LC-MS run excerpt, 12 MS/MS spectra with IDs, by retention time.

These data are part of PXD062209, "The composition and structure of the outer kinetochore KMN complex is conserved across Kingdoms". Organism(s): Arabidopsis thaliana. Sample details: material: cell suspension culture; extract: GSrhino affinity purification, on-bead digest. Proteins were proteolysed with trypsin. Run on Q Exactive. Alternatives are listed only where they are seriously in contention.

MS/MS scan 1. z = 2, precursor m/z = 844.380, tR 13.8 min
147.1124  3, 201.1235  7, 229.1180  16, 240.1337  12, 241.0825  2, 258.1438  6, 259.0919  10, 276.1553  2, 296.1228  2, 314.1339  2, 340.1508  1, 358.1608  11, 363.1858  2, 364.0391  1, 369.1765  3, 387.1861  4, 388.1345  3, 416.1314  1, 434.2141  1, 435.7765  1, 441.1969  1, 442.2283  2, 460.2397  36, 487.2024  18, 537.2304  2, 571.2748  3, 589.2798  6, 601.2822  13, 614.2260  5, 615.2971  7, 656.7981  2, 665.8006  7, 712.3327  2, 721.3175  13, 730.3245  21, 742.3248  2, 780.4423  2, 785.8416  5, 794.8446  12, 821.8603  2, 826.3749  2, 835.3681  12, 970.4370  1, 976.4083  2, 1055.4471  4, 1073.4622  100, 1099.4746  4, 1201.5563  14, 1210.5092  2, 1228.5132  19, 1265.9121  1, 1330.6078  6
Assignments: 1073.46 -> y9+, 460.24 -> y4+, 730.32 -> y12++, 1228.51 -> b10+, 487.20 -> b4+, 229.12 -> b2+, 1201.56 -> y10+, 721.32 -> y12-H2O++, 601.28 -> y10++, 794.84 -> y13++, 835.37 -> parent-H2O++, 358.16 -> b3+, 259.09 -> internal EE, 201.12 -> a2+, 665.80 -> y11++, 615.30 -> b5+, 589.28 -> y5+, 258.14 -> y2-H2O+, 1330.61 -> y11+, 785.84 -> y13-H2O++, 614.23 -> internal PEEEE, 1055.45 -> y9-H2O+, 1099.47 -> b9+, 387.19 -> internal EEK, 571.27 -> y5-H2O+, 388.13 -> internal EEE, 369.18 -> internal EEK-H2O, 147.11 -> y1+, 241.08 -> internal EE-H2O, 656.80 -> y11-H2O++, 976.41 -> y8+, 442.23 -> y4-H2O+, 363.19 -> y3+, 276.16 -> y2+, 296.12 -> internal EPS-H2O, 314.13 -> internal EPS, 1210.51 -> b10-H2O+, 537.23 -> y9++, 970.44 -> b8+, 340.15 -> b3-H2O+
Best match: VEEEKPEEEEPSEK
Estimated confidence: 99%
Modified residues: none | Backbone bonds with an ion: 12 of 13

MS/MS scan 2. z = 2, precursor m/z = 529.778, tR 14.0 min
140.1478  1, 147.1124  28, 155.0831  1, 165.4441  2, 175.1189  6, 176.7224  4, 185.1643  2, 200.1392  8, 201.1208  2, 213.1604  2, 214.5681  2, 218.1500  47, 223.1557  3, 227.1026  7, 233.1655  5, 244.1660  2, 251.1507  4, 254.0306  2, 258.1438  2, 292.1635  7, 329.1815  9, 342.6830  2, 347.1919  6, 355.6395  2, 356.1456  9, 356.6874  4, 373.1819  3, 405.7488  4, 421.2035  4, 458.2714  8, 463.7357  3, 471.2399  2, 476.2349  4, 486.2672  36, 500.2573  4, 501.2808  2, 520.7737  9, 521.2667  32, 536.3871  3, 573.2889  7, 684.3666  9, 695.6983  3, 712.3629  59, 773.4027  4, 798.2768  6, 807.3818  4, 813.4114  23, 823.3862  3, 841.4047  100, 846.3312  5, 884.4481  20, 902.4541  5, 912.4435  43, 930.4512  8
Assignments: 841.40 -> b7+, 712.36 -> b6+, 218.15 -> y2+, 912.44 -> b8+, 486.27 -> b4+, 521.27 -> parent-NH3++, 147.11 -> y1+, 813.41 -> a7+, 884.45 -> a8+, 329.18 -> y3-H2O+, 684.37 -> a6+, 520.77 -> parent-H2O++, 356.15 -> internal PEE, 458.27 -> a4+, 200.14 -> y2-H2O+, 227.10 -> internal PE, 573.29 -> y5+, 292.16 -> b5++, 347.19 -> y3+, 902.45 -> y8+, 356.69 -> b6++, 421.20 -> b7++, 773.40 -> y7+, 476.23 -> y4+, 823.39 -> b7-H2O+, 373.18 -> b3+, 201.12 -> y2-NH3+
Best match: RESLPEEAK
Estimated confidence: 99%
Modified residues: none | Backbone bonds with an ion: 8 of 8

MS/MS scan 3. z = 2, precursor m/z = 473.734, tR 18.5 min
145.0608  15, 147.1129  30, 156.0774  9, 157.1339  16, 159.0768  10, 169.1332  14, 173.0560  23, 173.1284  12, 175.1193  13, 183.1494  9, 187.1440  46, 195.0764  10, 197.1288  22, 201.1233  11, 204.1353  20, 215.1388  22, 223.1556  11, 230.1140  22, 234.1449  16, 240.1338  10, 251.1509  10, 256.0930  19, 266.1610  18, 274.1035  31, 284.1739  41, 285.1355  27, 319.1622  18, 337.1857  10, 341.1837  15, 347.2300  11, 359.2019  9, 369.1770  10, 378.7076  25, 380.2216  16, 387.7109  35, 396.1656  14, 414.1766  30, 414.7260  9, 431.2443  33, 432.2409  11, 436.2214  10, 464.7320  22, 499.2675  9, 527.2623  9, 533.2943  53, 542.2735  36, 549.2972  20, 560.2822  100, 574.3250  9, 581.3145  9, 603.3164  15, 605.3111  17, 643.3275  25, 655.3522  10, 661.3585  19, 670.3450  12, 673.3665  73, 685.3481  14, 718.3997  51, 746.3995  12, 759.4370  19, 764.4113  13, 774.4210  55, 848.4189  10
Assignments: 560.28 -> y4+, 673.37 -> y5+, 774.42 -> y6+, 187.14 -> internal TL-CO, 284.17 -> y2+, 542.27 -> y4-H2O+, 387.71 -> y6++, 431.24 -> y3+, 274.10 -> b3+, 414.18 -> internal EFH, 147.11 -> y1+, 285.14 -> internal FH, 378.71 -> y6-H2O++, 173.06 -> b2+, 464.73 -> parent-H2O++, 215.14 -> internal TL, 197.13 -> internal TL-H2O, 256.09 -> b3-H2O+, 266.16 -> y2-H2O+, 145.06 -> a2+, 396.17 -> internal EFH-H2O, 369.18 -> b4-H2O+, 436.22 -> y7-H2O++, 655.35 -> y5-H2O+, 337.19 -> y5++, 527.26 -> internal LEFH
Best match: GDTLEFHK
Estimated confidence: 99%
Modified residues: none | Backbone bonds with an ion: 6 of 7

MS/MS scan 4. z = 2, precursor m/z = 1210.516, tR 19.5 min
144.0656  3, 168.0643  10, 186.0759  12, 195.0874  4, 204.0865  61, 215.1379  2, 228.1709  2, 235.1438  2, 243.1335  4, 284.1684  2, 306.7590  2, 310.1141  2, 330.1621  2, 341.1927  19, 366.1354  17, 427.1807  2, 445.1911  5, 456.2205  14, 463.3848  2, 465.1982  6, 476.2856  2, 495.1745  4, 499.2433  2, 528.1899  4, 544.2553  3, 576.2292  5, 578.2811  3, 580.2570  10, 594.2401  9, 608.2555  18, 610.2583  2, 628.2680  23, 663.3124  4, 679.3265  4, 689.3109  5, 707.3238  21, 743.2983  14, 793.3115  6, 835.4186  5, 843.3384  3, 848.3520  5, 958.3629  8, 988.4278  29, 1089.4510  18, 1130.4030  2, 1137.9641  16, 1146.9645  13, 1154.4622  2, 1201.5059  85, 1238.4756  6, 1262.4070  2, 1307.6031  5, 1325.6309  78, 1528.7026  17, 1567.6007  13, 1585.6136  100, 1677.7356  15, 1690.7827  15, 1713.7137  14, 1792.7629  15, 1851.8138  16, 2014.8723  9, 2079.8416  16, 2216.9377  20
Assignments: 1585.61 -> y15+, 1201.51 -> parent-H2O++, 988.43 -> y18++, 628.27 -> y6+, 707.32 -> b6+, 341.19 -> y3+, 1089.45 -> y20++, 608.26 -> b5+, 2079.84 -> b19+, 1792.76 -> b16+, 1677.74 -> b15+, 1713.71 -> y16+, 743.30 -> y7+, 456.22 -> y4+, 1567.60 -> y15-H2O+, 580.26 -> a5+, 1238.48 -> y12+, 793.31 -> y15++, 465.20 -> internal SDYV, 445.19 -> b4+, 689.31 -> b6-H2O+, 848.35 -> y16-H2O++, 835.42 -> b7+, 495.17 -> internal ESDY, 243.13 -> b2+, 679.33 -> a6+, 195.09 -> internal GH, 284.17 -> y2+, 215.14 -> a2+, 610.26 -> y6-H2O+, 427.18 -> b4-H2O+, 330.16 -> b3+, 228.17 -> internal VK, 310.11 -> internal DGH
Best match: IESDYVKPSYGGHEDDGDDGHK
Estimated confidence: 99%
Modified residues: none | Backbone bonds with an ion: 12 of 21

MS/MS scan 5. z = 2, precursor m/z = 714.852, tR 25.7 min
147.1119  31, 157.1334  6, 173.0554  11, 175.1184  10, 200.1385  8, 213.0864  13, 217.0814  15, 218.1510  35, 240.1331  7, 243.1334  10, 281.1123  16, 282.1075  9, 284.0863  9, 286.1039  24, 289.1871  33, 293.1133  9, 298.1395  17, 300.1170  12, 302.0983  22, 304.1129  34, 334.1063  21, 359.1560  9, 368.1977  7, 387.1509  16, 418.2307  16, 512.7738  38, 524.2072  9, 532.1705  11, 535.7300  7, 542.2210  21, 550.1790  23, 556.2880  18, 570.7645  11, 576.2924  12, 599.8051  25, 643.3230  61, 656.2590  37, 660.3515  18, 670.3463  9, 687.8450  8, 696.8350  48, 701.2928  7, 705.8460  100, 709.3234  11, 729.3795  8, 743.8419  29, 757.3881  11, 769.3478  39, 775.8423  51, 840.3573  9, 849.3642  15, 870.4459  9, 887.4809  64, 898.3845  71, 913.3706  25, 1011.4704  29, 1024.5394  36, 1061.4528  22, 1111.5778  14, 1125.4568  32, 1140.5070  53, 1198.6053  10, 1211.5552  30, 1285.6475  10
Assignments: 705.85 -> parent-H2O++, 898.38 -> b8+, 887.48 -> y8+, 643.32 -> y12++, 1140.51 -> b10+, 769.35 -> b7+, 512.77 -> y9++, 656.26 -> b6+, 1024.54 -> y9+, 218.15 -> y2+, 289.19 -> y3+, 147.11 -> y1+, 1211.56 -> b11+, 1011.47 -> b9+, 599.81 -> y11++, 542.22 -> b5+, 660.35 -> y6+, 556.29 -> y10++, 418.23 -> y4+, 387.15 -> b4-H2O+, 1111.58 -> y10+, 213.09 -> b2-H2O+, 300.12 -> b3-H2O+, 570.76 -> b10++, 1198.61 -> y11+, 1285.65 -> y12+, 243.13 -> internal IE, 870.45 -> y8-NH3+, 524.21 -> b5-H2O+, 200.14 -> y2-H2O+
Best match: [+42.0106]-TSSSHNIELEAAK
Estimated confidence: 99%
Modified residues: acetylation on the N-terminus | Backbone bonds with an ion: 12 of 12

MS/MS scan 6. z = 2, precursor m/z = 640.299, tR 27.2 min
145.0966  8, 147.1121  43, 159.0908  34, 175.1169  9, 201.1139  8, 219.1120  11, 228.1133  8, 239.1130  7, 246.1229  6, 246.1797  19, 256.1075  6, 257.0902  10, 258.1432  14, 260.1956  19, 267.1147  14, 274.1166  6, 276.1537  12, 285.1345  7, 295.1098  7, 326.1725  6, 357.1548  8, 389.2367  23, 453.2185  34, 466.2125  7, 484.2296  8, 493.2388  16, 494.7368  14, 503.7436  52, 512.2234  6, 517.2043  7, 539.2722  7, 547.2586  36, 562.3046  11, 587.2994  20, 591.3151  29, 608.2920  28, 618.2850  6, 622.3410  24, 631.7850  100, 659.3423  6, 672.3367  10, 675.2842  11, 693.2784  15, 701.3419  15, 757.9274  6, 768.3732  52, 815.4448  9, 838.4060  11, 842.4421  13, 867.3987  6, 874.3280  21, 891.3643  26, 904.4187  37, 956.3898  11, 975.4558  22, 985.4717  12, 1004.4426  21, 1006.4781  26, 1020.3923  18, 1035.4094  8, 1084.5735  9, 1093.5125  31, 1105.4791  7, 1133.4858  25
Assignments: 631.79 -> parent-NH3++, 768.37 -> y6+, 503.74 -> y8++, 147.11 -> y1+, 547.26 -> y9++, 453.22 -> y7++, 159.09 -> imm(W), 1093.51 -> y9+, 1006.48 -> y8+, 891.36 -> b7+, 1133.49 -> b9+, 389.24 -> y3+, 1004.44 -> b8+, 587.30 -> y5-H2O+, 494.74 -> y8-H2O++, 258.14 -> y2-H2O+, 276.15 -> y2+, 675.28 -> b5+, 357.15 -> b3-H2O+, 484.23 -> a4+, 517.20 -> internal HYTD, 239.11 -> internal TH, 274.12 -> b2+, 246.12 -> a2+, 256.11 -> b2-H2O+, 512.22 -> b4+
Best match: WSTHYTDLEK
Estimated confidence: 99%
Modified residues: none | Backbone bonds with an ion: 8 of 9
Probably co-isolated: YMFHNPEDVK, charge 2, m/z 640.29; its peaks: 246.18 -> y2+, 295.11 -> b2+, 693.28 -> b5+, 701.34 -> y6+, 838.41 -> y7+, 985.47 -> y8+

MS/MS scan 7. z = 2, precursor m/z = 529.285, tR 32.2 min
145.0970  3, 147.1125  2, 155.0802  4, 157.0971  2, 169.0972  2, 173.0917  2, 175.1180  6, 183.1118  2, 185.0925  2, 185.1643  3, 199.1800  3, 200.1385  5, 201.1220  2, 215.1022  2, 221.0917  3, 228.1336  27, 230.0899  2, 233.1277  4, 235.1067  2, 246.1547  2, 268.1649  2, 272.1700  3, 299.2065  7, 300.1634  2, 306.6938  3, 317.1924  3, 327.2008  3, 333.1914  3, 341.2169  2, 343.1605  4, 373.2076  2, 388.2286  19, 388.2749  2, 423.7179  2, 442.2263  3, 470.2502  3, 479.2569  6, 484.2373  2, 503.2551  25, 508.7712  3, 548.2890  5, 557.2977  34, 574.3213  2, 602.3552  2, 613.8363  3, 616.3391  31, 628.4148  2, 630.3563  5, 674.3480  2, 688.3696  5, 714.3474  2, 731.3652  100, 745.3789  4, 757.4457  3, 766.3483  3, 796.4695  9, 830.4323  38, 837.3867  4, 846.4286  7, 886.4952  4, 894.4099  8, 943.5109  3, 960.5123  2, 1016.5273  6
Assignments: 731.37 -> y7+, 830.43 -> y8+, 616.34 -> y6+, 228.13 -> b3+, 503.26 -> y5+, 388.23 -> y4+, 299.21 -> a4+, 175.12 -> y1+, 200.14 -> a3+, 943.51 -> y9+, 442.23 -> b5+, 327.20 -> b4+, 317.19 -> y3+, 215.10 -> internal VD, 246.15 -> y2+, 300.16 -> y3-NH3+
Best match: GGLVDIDAAAR
Estimated confidence: 99%
Modified residues: none | Backbone bonds with an ion: 9 of 10

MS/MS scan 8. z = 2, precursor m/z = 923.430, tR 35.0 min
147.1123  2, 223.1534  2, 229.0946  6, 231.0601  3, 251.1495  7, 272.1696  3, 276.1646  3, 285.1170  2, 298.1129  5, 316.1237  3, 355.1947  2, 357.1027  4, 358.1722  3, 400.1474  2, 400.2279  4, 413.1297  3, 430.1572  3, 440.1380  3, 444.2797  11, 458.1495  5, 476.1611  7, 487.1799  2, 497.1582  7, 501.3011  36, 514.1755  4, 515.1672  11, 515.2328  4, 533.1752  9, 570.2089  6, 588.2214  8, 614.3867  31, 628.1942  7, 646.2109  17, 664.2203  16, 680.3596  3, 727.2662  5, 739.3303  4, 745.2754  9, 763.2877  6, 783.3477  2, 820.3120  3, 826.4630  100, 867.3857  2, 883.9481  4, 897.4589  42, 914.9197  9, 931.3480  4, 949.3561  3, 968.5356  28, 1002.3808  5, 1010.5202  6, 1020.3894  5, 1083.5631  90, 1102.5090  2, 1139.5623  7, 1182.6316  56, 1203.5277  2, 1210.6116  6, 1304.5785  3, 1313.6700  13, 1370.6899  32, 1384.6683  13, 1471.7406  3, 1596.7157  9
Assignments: 826.46 -> y8+, 1083.56 -> y11+, 1182.63 -> y12+, 501.30 -> y5+, 1370.69 -> y14+, 614.39 -> y6+, 968.54 -> y10+, 646.21 -> b7-H2O+, 664.22 -> b7+, 1313.67 -> y13+, 444.28 -> y4+, 515.17 -> b6-H2O+, 745.28 -> b8-H2O+, 914.92 -> parent-NH3++, 476.16 -> b5+, 763.29 -> b8+, 1020.39 -> b11+, 458.15 -> b5-H2O+, 1002.38 -> b11-H2O+, 931.35 -> b10-H2O+, 357.10 -> b4-H2O+, 231.06 -> b2+, 949.36 -> b10+, 1471.74 -> y15+, 147.11 -> y1+, 355.19 -> internal GPTV
Best match: DDSGTGMVDAAPDIGPTVK
Estimated confidence: 99%
Modified residues: none | Backbone bonds with an ion: 13 of 18

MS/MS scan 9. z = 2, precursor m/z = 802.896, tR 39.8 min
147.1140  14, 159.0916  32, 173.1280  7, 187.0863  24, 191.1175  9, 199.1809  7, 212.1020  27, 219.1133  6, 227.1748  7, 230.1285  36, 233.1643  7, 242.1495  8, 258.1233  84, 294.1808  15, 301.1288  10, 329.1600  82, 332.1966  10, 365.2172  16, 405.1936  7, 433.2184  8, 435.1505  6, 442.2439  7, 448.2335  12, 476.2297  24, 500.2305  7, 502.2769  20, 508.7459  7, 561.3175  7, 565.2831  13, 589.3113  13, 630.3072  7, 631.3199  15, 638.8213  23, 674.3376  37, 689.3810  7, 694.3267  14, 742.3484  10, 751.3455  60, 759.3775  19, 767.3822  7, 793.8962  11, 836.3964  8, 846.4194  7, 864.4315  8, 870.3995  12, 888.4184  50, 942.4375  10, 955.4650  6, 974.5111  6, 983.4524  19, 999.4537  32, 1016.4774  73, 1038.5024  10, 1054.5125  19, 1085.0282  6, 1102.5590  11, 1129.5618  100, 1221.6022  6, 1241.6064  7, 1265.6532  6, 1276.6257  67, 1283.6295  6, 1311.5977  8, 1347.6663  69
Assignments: 1129.56 -> y9+, 258.12 -> b2+, 329.16 -> b3+, 1016.48 -> y8+, 1347.67 -> y11+, 1276.63 -> y10+, 888.42 -> y7+, 674.34 -> y11++, 230.13 -> a2+, 159.09 -> imm(W), 999.45 -> y8-NH3+, 476.23 -> b4+, 638.82 -> y10++, 502.28 -> y4+, 759.38 -> y6+, 365.22 -> y3+, 294.18 -> y2+, 631.32 -> y5+, 147.11 -> y1+, 565.28 -> y9++, 589.31 -> b5+, 448.23 -> a4+, 793.90 -> parent-H2O++, 332.20 -> internal AFL, 742.35 -> y6-NH3+, 191.12 -> internal AF-CO, 242.15 -> internal LQ, 1311.60 -> b11+, 767.38 -> y12++, 508.75 -> y8++, 405.19 -> internal WAF, 846.42 -> b7+, 630.31 -> y10-NH3++, 500.23 -> y8-NH3++, 561.32 -> a5+, 219.11 -> internal AF
Best match: AWAFLQEQEHAFK
Estimated confidence: 99%
Modified residues: none | Backbone bonds with an ion: 12 of 12

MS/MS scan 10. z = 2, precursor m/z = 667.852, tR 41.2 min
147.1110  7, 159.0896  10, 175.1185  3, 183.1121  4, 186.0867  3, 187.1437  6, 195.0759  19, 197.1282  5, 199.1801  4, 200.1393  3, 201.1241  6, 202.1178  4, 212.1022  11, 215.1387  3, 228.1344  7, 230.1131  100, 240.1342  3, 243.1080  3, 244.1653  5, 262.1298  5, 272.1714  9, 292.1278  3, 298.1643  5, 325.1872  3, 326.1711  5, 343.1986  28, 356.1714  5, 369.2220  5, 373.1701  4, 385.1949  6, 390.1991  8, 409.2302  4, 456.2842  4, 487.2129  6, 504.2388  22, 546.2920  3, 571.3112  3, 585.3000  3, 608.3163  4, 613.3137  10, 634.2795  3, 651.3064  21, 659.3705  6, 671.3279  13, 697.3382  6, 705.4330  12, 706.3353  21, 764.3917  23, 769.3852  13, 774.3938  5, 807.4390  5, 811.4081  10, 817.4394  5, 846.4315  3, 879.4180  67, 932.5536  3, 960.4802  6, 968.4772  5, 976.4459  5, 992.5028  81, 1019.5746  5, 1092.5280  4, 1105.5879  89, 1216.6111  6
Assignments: 230.11 -> b2+, 1105.59 -> y9+, 992.50 -> y8+, 879.42 -> y7+, 343.20 -> b3+, 764.39 -> y6+, 504.24 -> y4+, 651.31 -> y5+, 212.10 -> b2-H2O+, 390.20 -> y3+, 147.11 -> y1+, 1216.61 -> y10-NH3+, 487.21 -> y4-NH3+, 326.17 -> b3-NH3+, 202.12 -> a2+, 608.32 -> y10-H2O++, 373.17 -> y3-NH3+, 456.28 -> b4+, 243.11 -> internal NQ, 634.28 -> y5-NH3+, 325.19 -> b3-H2O+, 571.31 -> b5+
Best match: TQIIDLFNQDK
Estimated confidence: 99%
Modified residues: none | Backbone bonds with an ion: 8 of 10 | Protein match: Eukaryotic translation initiation factor 3 subunit E (TIF3E1, Q9C5Z3)

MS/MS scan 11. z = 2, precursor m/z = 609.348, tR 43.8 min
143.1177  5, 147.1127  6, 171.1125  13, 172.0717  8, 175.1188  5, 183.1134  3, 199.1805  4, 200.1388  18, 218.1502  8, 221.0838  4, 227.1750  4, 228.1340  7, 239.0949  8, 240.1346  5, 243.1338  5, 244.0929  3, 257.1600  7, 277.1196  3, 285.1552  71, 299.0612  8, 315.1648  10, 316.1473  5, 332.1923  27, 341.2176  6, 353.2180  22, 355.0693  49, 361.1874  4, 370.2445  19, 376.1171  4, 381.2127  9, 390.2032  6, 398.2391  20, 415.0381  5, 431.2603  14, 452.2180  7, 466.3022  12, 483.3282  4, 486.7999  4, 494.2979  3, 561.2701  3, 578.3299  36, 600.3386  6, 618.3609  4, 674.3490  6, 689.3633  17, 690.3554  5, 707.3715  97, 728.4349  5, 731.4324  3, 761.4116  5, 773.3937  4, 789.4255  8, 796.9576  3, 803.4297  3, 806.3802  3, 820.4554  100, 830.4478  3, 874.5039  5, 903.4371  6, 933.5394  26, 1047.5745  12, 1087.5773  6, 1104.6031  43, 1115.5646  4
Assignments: 820.46 -> y7+, 707.37 -> y6+, 285.16 -> b3+, 1104.60 -> y10+, 578.33 -> y5+, 332.19 -> y3+, 933.54 -> y8+, 398.24 -> b4+, 370.24 -> a4+, 200.14 -> y2-H2O+, 689.36 -> y6-H2O+, 431.26 -> y4+, 171.11 -> b2+, 1047.57 -> y9+, 315.16 -> y3-NH3+, 381.21 -> b4-NH3+, 218.15 -> y2+, 172.07 -> internal GN, 228.13 -> internal NL, 257.16 -> a3+, 341.22 -> internal NLL, 1087.58 -> y10-NH3+, 600.34 -> parent-H2O++, 390.20 -> internal LEF, 147.11 -> y1+, 143.12 -> a2+, 243.13 -> internal LE, 199.18 -> internal LL-CO, 227.18 -> internal LL, 361.19 -> internal FVN, 494.30 -> b5-NH3+, 803.43 -> y7-NH3+, 277.12 -> internal EF
Best match: IGNLLEFVNAK
Estimated confidence: 99%
Modified residues: none | Backbone bonds with an ion: 10 of 10

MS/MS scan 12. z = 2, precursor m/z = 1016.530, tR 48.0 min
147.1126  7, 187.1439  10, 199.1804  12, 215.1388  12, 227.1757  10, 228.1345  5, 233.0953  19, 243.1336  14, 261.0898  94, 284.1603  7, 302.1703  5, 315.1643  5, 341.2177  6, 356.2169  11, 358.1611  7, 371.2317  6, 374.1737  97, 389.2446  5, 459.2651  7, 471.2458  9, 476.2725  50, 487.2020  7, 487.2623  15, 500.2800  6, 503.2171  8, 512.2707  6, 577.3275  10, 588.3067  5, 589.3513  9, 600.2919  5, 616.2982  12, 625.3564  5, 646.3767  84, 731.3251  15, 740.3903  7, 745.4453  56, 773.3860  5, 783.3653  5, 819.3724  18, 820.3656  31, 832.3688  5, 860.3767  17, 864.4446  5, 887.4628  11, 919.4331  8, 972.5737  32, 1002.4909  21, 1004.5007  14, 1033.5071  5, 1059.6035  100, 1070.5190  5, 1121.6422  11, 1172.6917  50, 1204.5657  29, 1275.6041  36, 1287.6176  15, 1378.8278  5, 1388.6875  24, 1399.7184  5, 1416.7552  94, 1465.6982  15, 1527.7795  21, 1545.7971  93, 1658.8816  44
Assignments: 1059.60 -> y10+, 374.17 -> b3+, 1416.76 -> y13+, 261.09 -> b2+, 1545.80 -> y14+, 646.38 -> y6+, 745.45 -> y7+, 1172.69 -> y11+, 476.27 -> y4+, 1658.88 -> y15+, 972.57 -> y9+, 1527.78 -> y14-H2O+, 233.10 -> a2+, 860.38 -> b7+, 1287.62 -> b11+, 731.33 -> b6+, 487.26 -> b4+, 243.13 -> internal EL, 215.14 -> internal EL-CO, 199.18 -> internal LL-CO, 616.30 -> b5+, 356.22 -> internal ELL, 227.18 -> internal LL, 589.35 -> y5+, 471.25 -> internal LLED, 147.11 -> y1+, 358.16 -> internal LED, 487.20 -> internal LEDE, 459.27 -> a4+, 371.23 -> y3-H2O+, 1399.72 -> y13-NH3+, 315.16 -> internal LSN, 228.13 -> internal NI, 588.31 -> a5+, 389.24 -> y3+
Best match: MELLEDELSNIVGLSELK
Estimated confidence: 99%
Modified residues: none | Backbone bonds with an ion: 14 of 17